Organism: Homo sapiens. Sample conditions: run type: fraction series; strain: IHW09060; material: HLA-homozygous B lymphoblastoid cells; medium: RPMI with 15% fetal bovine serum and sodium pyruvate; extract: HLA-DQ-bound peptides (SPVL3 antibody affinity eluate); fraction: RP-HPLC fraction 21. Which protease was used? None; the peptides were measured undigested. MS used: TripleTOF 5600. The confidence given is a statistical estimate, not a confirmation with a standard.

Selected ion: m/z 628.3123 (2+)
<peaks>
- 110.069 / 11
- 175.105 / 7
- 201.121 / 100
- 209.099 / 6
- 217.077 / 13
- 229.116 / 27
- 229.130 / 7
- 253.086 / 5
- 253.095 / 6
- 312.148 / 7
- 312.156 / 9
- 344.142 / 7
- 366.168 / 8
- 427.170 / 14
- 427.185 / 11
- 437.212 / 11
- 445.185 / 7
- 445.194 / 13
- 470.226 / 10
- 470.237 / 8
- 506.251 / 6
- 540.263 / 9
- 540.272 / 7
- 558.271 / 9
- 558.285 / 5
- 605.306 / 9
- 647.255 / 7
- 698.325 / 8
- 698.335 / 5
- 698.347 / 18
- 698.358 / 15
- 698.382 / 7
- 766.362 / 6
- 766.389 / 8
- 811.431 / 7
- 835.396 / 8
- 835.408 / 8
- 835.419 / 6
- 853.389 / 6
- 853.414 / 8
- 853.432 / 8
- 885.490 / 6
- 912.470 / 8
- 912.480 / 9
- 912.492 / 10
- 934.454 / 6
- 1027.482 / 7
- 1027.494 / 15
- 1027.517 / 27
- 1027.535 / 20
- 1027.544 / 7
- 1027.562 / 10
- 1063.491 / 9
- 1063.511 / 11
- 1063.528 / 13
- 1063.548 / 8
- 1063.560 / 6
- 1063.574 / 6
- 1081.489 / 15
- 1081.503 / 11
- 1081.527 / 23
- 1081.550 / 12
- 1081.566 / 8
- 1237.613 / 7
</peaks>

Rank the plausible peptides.
DIDTIIDHASVG, 0.99

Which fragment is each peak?
110.069 = imm H, 175.105 = y2, 201.121 = a2, 209.099 = internal HA, 229.116 = b2, 253.095 = internal DH, 344.142 = b3, 427.185 = b4-H2O, 437.212 = internal IDHA, 445.194 = b4, 470.237 = y5, 540.263 = b5-H2O, 558.271 = b5, 698.347 = y7, 811.431 = y8, 912.480 = y9, 1027.494 = y10, 1063.511 = b10-H2O, 1081.527 = b10

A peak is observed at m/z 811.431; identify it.
m/z 811.431 is due to y8, that is, the last 8 residues (IIDHASVG), charge 1+.

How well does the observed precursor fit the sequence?
Error +0.7 ppm vs. calculated m/z 628.3119.